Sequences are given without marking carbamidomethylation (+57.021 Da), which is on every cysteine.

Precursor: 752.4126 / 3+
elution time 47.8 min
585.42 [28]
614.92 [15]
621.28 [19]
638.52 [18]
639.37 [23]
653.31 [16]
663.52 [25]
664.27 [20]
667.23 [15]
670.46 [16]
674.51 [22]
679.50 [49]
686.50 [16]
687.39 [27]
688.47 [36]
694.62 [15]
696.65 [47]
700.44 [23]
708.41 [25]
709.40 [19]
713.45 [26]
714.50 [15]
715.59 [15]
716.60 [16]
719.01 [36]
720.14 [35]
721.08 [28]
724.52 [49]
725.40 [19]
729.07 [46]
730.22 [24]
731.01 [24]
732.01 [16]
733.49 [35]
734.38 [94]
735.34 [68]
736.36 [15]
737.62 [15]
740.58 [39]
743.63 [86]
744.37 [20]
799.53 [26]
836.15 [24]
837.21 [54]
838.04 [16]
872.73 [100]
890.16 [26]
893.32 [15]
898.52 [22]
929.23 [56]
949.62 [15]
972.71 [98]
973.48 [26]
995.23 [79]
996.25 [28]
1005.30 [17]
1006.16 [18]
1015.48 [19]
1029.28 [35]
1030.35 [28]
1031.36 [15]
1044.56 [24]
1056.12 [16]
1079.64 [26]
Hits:
#1 TPLSLACSGGRQEVVDLLLAR - near certain, 99%
Molecular formula: C96H167N29O31S | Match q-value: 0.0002
Matched peaks:
m/z 872.73: y16++
m/z 972.71: y18++
m/z 929.23: y17++
m/z 837.21: y15++
m/z 679.50: b13++
m/z 729.07: b14++
m/z 719.01: y20+++
m/z 1029.28: y19++
m/z 585.42: y5
m/z 713.45: y13++
m/z 799.53: y7
m/z 836.15: b16++
m/z 700.44: y6
m/z 898.52: y8
m/z 614.92: b12++

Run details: Recorded for this sample: run type: standard; material: synthetic tryptic peptide pool. Mass spectrometer Orbitrap Fusion ETD, fragmentation CID. Fragment m/z values are accurate only to about 0.5. The sample consists of synthetic peptides.